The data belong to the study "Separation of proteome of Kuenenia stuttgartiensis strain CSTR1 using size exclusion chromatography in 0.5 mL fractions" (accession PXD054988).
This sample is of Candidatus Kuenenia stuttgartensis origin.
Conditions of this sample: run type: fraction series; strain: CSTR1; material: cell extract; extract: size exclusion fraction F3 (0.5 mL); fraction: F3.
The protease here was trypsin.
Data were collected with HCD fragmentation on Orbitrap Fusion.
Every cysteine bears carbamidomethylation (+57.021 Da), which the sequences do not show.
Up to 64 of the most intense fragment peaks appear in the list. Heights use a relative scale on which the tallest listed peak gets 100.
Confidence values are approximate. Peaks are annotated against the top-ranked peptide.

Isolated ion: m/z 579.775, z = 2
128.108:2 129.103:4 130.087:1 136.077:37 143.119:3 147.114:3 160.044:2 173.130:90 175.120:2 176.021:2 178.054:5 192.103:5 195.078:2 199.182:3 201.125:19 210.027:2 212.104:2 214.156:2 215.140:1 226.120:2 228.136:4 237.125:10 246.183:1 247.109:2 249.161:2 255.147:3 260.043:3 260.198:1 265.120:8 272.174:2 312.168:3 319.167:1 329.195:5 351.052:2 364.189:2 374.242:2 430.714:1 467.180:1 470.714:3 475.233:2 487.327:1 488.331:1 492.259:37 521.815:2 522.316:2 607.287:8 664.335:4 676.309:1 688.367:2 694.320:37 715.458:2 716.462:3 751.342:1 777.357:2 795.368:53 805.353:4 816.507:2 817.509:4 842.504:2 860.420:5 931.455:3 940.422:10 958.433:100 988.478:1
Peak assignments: 175.120 y1, 272.174 y2, 329.195 y3, 492.259 y4, 607.287 y5, 694.320 y6, 795.368 y7, 958.433 y8, 201.125 b2, 364.189 b3, 255.147 y2-NH3, 312.168 y3-NH3, 475.233 y4-NH3, 676.309 y6-H2O, 777.357 y7-H2O, 940.422 y8-H2O, 470.714 y8-H2O(2+), 173.130 a2, 237.125 YT-CO internal, 247.109 YT-H2O internal, 265.120 YT internal, 467.180 YTSD internal, 136.077 imm(Y)
Top candidate: SIYTSDYGPR
Conf.: 0.99
Modified residues: none; Chemical formula: C51H75N13O18; Share of listed intensity explained: 82%; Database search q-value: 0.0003